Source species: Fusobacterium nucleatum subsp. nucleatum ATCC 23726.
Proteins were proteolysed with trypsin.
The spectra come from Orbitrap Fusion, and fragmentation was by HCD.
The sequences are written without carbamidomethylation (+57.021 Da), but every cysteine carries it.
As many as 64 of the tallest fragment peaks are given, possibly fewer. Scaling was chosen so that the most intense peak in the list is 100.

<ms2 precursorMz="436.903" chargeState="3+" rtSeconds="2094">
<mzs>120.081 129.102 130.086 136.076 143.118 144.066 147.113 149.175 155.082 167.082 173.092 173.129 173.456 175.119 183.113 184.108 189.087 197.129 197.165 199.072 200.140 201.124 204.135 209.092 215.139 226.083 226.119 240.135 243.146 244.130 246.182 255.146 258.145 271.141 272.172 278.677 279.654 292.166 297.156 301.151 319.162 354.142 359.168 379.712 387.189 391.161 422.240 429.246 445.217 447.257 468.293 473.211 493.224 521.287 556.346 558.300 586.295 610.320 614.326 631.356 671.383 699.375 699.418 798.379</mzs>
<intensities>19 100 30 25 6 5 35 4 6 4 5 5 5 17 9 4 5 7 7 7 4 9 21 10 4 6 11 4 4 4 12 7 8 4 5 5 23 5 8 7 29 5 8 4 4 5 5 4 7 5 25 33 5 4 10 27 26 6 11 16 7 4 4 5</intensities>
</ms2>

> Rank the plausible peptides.
1) SDRNLIYKN(deam)GK	99%

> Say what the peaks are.
y1-H2O: 129.102
y1-NH3: 130.086
immonium Y: 136.076
y1: 147.113
y2: 204.135
y3-H2O: 301.151
y3: 319.162
b3: 359.168
y4-H2O: 429.246
a4: 445.217
y4: 447.257
b4: 473.211
a5: 558.300
b5: 586.295
y5: 610.320
a6: 671.383
b6: 699.375